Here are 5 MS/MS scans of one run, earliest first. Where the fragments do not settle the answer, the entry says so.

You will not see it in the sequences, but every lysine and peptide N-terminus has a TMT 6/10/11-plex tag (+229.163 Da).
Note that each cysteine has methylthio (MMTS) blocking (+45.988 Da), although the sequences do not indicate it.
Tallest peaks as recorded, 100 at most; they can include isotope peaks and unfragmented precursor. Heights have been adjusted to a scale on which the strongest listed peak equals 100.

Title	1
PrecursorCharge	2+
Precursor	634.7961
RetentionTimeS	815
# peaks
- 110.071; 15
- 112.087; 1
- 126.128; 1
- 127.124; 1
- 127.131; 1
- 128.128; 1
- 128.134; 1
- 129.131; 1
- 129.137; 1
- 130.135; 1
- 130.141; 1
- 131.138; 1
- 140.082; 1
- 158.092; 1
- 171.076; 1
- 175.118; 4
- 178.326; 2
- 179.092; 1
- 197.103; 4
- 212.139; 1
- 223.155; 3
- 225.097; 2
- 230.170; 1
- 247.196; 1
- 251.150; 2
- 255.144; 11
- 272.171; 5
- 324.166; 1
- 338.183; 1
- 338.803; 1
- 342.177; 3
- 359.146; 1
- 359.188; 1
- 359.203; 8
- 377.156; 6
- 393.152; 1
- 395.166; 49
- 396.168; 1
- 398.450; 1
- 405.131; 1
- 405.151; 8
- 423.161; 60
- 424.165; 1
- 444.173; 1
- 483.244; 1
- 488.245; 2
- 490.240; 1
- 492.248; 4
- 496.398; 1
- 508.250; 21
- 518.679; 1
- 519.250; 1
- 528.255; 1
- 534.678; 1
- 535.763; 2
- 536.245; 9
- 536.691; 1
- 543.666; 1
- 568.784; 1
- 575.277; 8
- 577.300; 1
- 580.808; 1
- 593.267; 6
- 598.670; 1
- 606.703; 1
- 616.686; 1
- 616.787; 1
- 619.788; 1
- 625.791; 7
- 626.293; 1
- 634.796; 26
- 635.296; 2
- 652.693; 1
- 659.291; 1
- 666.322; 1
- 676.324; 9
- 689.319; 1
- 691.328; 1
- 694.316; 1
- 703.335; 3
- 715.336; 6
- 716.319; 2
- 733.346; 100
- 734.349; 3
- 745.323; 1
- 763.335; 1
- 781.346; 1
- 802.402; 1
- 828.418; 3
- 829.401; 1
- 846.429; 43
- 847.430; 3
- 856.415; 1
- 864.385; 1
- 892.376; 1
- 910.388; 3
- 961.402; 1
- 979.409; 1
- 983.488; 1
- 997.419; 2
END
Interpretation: T(+79.97)WPSESPR
Estimated confidence: fairly high, 85%
Formula: C50[13C]4H83N13[15N]O19P; Precursor mass error: -1.9 ppm; Cleavages seen: 5 of 7; Protein's organism: Mus musculus; Observed mass: 1267.578 Da; Stretches of unproven order: T1-P3
Identified fragments: 112.087 (R-NH3 immonium); 126.128 (reporter ion); 127.124 (reporter ion); 127.131 (reporter ion); 128.128 (reporter ion); 128.134 (reporter ion); 129.131 (reporter ion); 129.137 (reporter ion); 130.135 (reporter ion); 130.141 (reporter ion); 131.138 (reporter ion); 158.092 (y1-NH3); 175.118 (y1); 230.170 (intact tag); 255.144 (y2-NH3); 272.171 (y2); 342.177 (y3-NH3); 359.203 (y3); 488.245 (y4); 575.277 (y5); 625.791 (p-H2O++); 626.293 (p-H2O++ 13C); 634.796 (p++); 635.296 (p++ 13C); 666.322 (a3); 694.316 (b3); 763.335 (b4-H2O); 781.346 (b4); 892.376 (b5-H2O); 910.388 (b5); 979.409 (b6-H2O); 997.419 (b6)

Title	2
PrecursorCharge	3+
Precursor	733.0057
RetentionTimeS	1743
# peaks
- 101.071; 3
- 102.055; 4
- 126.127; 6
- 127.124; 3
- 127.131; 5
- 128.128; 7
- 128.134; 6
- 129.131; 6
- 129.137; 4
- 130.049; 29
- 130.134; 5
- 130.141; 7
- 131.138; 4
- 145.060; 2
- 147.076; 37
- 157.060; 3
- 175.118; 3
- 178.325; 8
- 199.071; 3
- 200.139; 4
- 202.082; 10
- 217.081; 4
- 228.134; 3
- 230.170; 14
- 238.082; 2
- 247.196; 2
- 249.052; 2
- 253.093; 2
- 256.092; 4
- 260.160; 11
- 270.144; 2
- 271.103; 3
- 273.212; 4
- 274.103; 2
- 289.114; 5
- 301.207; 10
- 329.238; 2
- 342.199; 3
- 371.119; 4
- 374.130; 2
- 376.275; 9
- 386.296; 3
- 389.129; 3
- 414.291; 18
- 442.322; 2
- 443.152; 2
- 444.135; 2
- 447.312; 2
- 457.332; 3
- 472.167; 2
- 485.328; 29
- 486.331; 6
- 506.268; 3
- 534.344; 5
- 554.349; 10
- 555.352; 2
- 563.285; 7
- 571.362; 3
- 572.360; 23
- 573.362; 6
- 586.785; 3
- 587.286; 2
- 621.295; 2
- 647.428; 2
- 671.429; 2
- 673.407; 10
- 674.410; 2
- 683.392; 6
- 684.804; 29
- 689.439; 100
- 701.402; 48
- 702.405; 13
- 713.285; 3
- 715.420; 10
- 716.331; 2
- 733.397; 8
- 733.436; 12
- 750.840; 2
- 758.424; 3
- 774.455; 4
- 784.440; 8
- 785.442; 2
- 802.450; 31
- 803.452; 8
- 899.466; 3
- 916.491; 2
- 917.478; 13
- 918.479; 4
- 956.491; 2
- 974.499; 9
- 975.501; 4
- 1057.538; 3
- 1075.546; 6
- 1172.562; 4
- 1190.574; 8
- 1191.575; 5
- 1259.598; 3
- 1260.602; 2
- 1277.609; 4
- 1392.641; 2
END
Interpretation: ALASETN(+0.98)GTDSNGSNSSNIQ
Estimated confidence: high, 99%
Formula: C83[13C]4H142N25[15N]O40; Precursor mass error: -1.3 ppm; Cleavages seen: 13 of 19; Protein's organism: Mus musculus; Observed mass: 2195.995 Da; Stretches of unproven order: N12-N18
Identified fragments: 101.071 (Q immonium); 102.055 (E immonium); 126.127 (reporter ion); 127.124 (reporter ion); 127.131 (reporter ion); 128.128 (reporter ion); 128.134 (reporter ion); 129.131 (reporter ion); 129.137 (reporter ion); 130.134 (reporter ion); 130.141 (reporter ion); 131.138 (reporter ion); 145.060 (int GS); 147.076 (y1); 199.071 (int SE-H2O); 200.139 (int NI-CO); 202.082 (int SN); 217.081 (int SE); 228.134 (int NI); 230.170 (intact tag); 256.092 (int TN(+0.98)G-H2O); 260.160 (y2); 271.103 (int SNS-H2O); 273.212 (a1); 274.103 (int TN(+0.98)G); 289.114 (int SNS); 301.207 (b1); 374.130 (int DSNG); 386.296 (a2); 389.129 (int N(+0.98)GTD); 414.291 (b2); 457.332 (a3); 485.328 (b3); 486.331 (b3 13C); 554.349 (b4-H2O); 555.352 (b4-H2O 13C); 572.360 (b4); 573.362 (b4 13C); 673.407 (a5); 674.410 (a5 13C); 683.392 (b5-H2O); 701.402 (b5); 702.405 (b5 13C); 774.455 (a6); 784.440 (b6-H2O); 785.442 (b6-H2O 13C); 802.450 (b6); 803.452 (b6 13C); 899.466 (b7-H2O); 917.478 (b7); 918.479 (b7 13C); 956.491 (b8-H2O); 974.499 (b8); 975.501 (b8 13C); 1057.538 (b9-H2O); 1075.546 (b9); 1172.562 (b10-H2O); 1190.574 (b10); 1191.575 (b10 13C); 1259.598 (b11-H2O); 1260.602 (b11-H2O 13C); 1277.609 (b11)

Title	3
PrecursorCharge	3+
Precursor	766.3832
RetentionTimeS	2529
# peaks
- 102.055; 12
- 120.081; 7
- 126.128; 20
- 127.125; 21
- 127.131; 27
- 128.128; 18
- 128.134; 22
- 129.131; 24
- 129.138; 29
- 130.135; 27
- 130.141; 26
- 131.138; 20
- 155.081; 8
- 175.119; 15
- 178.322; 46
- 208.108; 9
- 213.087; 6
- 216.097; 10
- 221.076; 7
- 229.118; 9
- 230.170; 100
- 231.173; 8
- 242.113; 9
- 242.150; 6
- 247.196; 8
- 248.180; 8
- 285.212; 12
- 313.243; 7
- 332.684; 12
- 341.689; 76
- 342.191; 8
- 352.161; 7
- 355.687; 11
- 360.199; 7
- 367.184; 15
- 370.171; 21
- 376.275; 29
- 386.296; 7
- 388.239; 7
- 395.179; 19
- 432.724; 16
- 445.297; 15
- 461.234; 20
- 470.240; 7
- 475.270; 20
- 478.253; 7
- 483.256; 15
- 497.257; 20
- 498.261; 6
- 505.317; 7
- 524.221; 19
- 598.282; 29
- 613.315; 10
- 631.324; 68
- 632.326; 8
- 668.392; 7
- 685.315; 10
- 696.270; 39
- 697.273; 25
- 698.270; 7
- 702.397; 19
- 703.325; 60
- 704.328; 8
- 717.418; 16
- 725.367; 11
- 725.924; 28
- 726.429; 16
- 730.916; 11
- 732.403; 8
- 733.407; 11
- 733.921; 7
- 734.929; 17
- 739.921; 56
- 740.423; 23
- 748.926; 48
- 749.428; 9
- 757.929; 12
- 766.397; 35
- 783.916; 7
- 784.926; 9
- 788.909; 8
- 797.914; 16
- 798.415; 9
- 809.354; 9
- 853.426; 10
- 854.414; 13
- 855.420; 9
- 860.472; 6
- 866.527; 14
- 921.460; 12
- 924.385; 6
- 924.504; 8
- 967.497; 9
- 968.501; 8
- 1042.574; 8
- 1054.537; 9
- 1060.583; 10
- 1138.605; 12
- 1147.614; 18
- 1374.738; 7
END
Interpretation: TGSSS(+79.97)PPGGLSKPGSQLDS
Estimated confidence: medium, 70%
Could also be: TGSS(+79.97)SPPGGLSKPGSQLDS (very low, 25%)
Too few site-determining ions to place the modification firmly.
Protein's organism: Mus musculus; Observed mass: 2296.128 Da
Identified fragments (top candidate): 126.128 (reporter ion); 127.125 (reporter ion); 127.131 (reporter ion); 128.128 (reporter ion); 128.134 (reporter ion); 129.131 (reporter ion); 129.138 (reporter ion); 130.135 (reporter ion); 130.141 (reporter ion); 131.138 (reporter ion); 221.076 (y2); 230.170 (intact tag); 231.173 (intact tag 13C); 242.113 (int PGS); 370.171 (int PGSQ); 388.239 (b2); 475.270 (b3); 483.256 (int PGSQL); 598.282 (int PGSQLD); 631.324 (b5-H3PO4); 632.326 (b5-H3PO4 13C); 685.315 (y7-H2O); 703.325 (y7); 704.328 (y7 13C); 748.926 (b12-H3PO4++); 749.428 (b12-H3PO4++ 13C); 784.926 (y14++); 788.909 (b12-H2O++); 797.914 (b12++); 798.415 (b12++ 13C); 1042.574 (y8-H2O); 1060.583 (y8); 1147.614 (y9); 1374.738 (y12)

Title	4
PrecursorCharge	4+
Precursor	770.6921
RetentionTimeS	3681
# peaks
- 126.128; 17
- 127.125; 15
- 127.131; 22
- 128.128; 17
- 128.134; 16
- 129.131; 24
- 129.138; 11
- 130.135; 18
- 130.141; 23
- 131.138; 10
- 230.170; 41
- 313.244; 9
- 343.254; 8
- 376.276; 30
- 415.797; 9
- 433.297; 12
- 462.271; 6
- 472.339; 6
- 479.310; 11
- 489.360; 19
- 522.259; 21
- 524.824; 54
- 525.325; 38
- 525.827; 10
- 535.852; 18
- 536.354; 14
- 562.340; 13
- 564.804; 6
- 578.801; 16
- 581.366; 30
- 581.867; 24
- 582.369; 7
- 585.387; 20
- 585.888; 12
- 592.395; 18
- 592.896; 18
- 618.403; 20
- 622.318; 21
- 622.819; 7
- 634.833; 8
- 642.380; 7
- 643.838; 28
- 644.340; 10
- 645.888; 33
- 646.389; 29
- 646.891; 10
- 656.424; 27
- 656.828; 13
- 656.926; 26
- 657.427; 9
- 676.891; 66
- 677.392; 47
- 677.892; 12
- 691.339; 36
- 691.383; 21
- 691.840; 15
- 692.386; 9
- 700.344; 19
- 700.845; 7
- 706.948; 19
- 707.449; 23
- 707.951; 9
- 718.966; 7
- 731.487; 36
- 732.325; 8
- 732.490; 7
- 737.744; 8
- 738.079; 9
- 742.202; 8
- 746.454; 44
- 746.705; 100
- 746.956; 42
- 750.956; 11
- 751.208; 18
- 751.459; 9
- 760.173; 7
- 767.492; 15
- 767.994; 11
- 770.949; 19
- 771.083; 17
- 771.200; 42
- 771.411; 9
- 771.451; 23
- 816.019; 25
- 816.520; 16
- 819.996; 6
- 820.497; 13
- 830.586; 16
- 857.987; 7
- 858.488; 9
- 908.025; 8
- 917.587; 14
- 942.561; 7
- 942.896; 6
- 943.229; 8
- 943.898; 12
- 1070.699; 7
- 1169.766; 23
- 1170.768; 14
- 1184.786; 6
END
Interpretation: LKGEALLQTPECEIKEEGK picked at isotope +2
Estimated confidence: high, 99%
Formula: C124[13C]16H237N27[15N]4O40S2; Cleavages seen: 14 of 18; Protein's organism: Mus musculus; Observed mass: 3078.739 Da (M+2 peak); Stretches of unproven order: K2-A5, P10-E11
Identified fragments: 126.128 (reporter ion); 127.125 (reporter ion); 127.131 (reporter ion); 128.128 (reporter ion); 128.134 (reporter ion); 129.131 (reporter ion); 129.138 (reporter ion); 130.135 (reporter ion); 130.141 (reporter ion); 131.138 (reporter ion); 230.170 (intact tag); 343.254 (b1); 376.276 (y1); 433.297 (y2); 479.310 (b5++); 524.824 (y5++); 525.325 (y5++ 13C); 525.827 (y5++ 13C2); 535.852 (b6++); 536.354 (b6++ 13C); 562.340 (y3); 581.366 (y6++); 581.867 (y6++ 13C); 582.369 (y6++ 13C2); 592.395 (b7++); 592.896 (b7++ 13C); 645.888 (y7++); 646.389 (y7++ 13C); 646.891 (y7++ 13C2); 656.424 (b8++); 656.926 (b8++ 13C); 657.427 (b8++ 13C2); 691.383 (y4); 692.386 (y4 13C); 706.948 (b9++); 707.449 (b9++ 13C); 707.951 (b9++ 13C2); 819.996 (b11++); 820.497 (b11++ 13C); 1070.699 (b6)

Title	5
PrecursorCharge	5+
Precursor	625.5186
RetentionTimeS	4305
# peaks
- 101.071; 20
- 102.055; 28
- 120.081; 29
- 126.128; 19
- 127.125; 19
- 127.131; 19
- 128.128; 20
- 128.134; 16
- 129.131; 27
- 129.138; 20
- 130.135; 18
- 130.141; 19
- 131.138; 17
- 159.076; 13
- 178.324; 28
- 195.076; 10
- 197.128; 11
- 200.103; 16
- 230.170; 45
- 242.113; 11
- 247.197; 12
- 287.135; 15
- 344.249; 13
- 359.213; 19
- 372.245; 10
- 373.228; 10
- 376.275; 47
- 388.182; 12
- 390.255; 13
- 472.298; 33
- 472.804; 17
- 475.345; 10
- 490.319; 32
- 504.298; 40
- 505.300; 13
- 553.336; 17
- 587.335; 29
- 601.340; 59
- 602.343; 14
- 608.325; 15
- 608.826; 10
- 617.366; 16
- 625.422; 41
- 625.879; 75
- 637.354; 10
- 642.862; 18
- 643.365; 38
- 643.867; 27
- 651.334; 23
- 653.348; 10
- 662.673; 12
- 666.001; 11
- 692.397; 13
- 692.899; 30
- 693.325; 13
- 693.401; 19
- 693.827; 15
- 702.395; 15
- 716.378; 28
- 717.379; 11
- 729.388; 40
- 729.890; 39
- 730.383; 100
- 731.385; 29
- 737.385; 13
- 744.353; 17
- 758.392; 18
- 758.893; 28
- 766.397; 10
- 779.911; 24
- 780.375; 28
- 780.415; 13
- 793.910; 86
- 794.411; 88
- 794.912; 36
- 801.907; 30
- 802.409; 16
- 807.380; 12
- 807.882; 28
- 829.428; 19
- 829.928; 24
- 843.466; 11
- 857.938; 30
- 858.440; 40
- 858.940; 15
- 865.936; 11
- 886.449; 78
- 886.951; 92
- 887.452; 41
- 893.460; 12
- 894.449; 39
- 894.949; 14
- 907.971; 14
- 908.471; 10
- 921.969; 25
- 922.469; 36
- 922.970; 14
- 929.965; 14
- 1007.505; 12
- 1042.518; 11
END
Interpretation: ELEEISERLEEASGATSAQIEMNK picked at isotope +1
Estimated confidence: low, 50%
Could also be: ELEEISERLEEASGATSAQ(+0.98)IEMNK (low, 40%); ELEEISERLEEASGATSAQIEMN(+0.98)K (very low, 10%)
Either deamidation, or the instrument picked a heavier isotope.
Protein's organism: Mus musculus; Observed mass: 3122.557 Da (M+1 peak)
Identified fragments (top candidate): 101.071 (Q immonium); 102.055 (E immonium); 126.128 (reporter ion); 127.125 (reporter ion); 127.131 (reporter ion); 128.128 (reporter ion); 128.134 (reporter ion); 129.131 (reporter ion); 129.138 (reporter ion); 130.135 (reporter ion); 130.141 (reporter ion); 131.138 (reporter ion); 230.170 (intact tag); 287.135 (int SAQ); 359.213 (b1); 376.275 (y1); 388.182 (int TSAQ); 472.298 (b2); 490.319 (y2); 601.340 (b3); 602.343 (b3 13C); 608.325 (b8++); 608.826 (b8++ 13C); 729.388 (b10++); 729.890 (b10++ 13C); 730.383 (b4); 731.385 (b4 13C); 793.910 (b11++); 794.411 (b11++ 13C); 794.912 (b11++ 13C2); 829.428 (b12++); 829.928 (b12++ 13C); 843.466 (b5)

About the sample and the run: This one is from Mus musculus. Experimental condition: strain: C57BL/6J; material: quadriceps muscle; extract: TiO2 phosphopeptide enrichment (acetyl-lysine flow-through); sex: female; mixed groups: young, aged, aged + Corylin, pooled reference. The protease here was trypsin. The experiment used Orbitrap Fusion Lumos as its mass spectrometer.